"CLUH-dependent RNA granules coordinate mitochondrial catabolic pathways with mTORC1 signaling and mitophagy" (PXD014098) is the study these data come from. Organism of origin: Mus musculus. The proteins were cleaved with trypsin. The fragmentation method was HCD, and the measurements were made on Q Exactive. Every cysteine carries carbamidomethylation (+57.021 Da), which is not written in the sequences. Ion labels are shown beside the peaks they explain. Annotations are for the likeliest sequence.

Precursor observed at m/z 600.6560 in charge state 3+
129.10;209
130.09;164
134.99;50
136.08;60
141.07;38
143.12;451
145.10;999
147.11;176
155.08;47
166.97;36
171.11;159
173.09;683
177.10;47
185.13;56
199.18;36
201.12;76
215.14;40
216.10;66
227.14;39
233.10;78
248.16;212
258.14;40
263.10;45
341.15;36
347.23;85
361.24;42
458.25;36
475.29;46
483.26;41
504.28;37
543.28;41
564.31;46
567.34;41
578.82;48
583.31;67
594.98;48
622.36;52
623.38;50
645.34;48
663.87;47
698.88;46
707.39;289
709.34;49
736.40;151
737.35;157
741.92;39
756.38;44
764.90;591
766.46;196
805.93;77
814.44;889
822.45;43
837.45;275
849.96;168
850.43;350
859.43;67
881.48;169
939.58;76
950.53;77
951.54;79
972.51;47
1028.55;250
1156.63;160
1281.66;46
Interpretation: no confident match
Measured neutral mass: 1798.946 Da